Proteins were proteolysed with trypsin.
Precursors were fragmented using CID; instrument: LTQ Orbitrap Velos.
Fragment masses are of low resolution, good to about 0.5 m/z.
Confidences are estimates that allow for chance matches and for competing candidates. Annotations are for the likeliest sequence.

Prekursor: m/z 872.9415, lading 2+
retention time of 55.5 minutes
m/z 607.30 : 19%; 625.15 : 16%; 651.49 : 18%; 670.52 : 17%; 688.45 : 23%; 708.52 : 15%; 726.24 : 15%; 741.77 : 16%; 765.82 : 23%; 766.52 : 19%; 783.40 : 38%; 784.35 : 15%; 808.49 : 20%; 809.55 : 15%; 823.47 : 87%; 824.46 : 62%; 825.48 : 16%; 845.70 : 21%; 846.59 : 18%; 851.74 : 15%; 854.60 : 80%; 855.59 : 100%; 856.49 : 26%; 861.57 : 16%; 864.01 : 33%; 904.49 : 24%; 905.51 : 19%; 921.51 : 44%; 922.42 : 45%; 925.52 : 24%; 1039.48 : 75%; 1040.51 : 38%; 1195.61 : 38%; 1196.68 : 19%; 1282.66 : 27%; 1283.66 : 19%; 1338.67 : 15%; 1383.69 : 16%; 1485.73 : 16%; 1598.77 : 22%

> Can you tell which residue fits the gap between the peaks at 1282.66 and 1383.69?
That is a gap of 101.03, so it matches threonine (T) (residue mass 101.05).

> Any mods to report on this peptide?
None.

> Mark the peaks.
ion	m/z
y_7	783.40
y_8	854.60
y_9	925.52
y_10	1039.48
y_12	1195.61
y_13	1282.66
y_14	1383.69
y_15 2+	765.82
b_6	607.30
b_16	1598.77
b_7-H2O	688.45
p-H2O 2+	864.01
y_7 M+1	784.35
y_10 M+1	1040.51
y_12 M+1	1196.68
y_13 M+1	1283.66

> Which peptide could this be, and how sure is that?
ITFTSGVNAASAEFTTK
Reliability: high

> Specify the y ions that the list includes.
y7, y8, y9, y10, y12, y13, y14 and y15.

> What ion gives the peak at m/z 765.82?
Peak at m/z 765.82, assigned y_15 2+: the last 15 residues (FTSGVNAASAEFTTK), charge 2+.